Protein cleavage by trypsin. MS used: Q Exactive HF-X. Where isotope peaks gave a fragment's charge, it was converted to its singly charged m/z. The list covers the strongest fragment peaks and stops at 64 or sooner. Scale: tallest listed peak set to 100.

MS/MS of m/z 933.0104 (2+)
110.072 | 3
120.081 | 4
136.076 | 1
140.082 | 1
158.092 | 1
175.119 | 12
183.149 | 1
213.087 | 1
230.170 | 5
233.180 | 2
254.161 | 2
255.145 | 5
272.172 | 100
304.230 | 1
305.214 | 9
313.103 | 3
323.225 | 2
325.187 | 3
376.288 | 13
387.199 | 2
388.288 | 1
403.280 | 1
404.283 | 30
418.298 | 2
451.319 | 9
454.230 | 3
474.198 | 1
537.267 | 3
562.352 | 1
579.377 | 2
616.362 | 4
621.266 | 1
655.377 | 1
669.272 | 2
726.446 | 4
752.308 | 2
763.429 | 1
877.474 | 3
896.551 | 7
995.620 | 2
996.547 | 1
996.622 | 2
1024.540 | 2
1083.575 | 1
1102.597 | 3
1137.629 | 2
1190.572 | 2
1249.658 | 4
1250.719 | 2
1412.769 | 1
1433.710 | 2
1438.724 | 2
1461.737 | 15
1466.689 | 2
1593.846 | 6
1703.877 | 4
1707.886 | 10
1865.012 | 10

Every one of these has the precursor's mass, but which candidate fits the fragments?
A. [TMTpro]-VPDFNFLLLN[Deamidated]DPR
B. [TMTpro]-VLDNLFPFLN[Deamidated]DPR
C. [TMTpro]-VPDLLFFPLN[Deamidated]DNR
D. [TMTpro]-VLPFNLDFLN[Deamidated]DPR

Answer: A
Counting the matched b and y ions gives 14 for A, 7 for B, 5 for C and 7 for D.

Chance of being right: 95%
Fragment annotation: 175.12 is y(1), 272.17 is y(2), 387.20 is y(3), 1102.60 is y(9), 1249.66 is y(10), 1461.74 is y(12), 404.28 is b(1), 616.36 is b(3), 763.43 is b(4), 877.47 is b(5), 1024.54 is b(6), 1137.63 is b(7), 1250.72 is b(8), 1593.85 is b(11), 158.09 is y(1)-NH3, 254.16 is y(2)-H2O, 255.15 is y(2)-NH3, 376.29 is a(1), 996.55 is a(6), 1865.01 is prec, 213.09 is int. PD, 474.20 is int. PDFN, 621.27 is int. PDFNF, 120.08 is Imm-F, 305.21 is cleaved tag